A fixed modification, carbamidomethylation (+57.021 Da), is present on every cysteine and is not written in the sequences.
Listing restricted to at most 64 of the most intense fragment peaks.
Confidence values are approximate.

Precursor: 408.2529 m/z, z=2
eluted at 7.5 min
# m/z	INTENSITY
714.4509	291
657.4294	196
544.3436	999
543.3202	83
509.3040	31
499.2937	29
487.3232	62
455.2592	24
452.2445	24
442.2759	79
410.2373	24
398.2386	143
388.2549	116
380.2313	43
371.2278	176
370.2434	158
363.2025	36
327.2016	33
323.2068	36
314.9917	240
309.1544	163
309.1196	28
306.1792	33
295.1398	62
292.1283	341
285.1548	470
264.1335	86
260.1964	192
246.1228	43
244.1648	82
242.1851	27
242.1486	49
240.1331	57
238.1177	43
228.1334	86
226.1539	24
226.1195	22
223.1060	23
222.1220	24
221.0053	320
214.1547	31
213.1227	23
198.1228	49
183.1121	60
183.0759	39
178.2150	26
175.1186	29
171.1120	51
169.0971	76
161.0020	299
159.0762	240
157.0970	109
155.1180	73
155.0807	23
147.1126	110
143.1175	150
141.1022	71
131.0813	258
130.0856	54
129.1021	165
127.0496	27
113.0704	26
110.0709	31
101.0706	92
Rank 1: TGIGVQLK - near certain
Molecular formula: C36H66N10O11 | Monoisotopic mass: 814.4913 Da | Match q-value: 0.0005
Peaks accounted for: 101.0706 = immonium Q, 129.1021 = y1-H2O, 130.0856 = y1-NH3, 131.0813 = a2, 147.1126 = y1, 159.0762 = b2, 228.1334 = internal-GIG, 242.1851 = y2-H2O, 244.1648 = y4++, 260.1964 = y2, 285.1548 = internal-GVQ, 327.2016 = internal-GIGV, 370.2434 = y3-H2O, 371.2278 = y3-NH3, 388.2549 = y3, 398.2386 = internal-IGVQ, 410.2373 = b5-H2O, 487.3232 = y4, 544.3436 = y5, 657.4294 = y6, 714.4509 = y7

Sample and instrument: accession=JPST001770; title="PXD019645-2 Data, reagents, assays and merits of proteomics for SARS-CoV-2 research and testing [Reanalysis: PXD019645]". Proteins were subjected to digestion with trypsin. Instrument for these spectra: Orbitrap Fusion Lumos.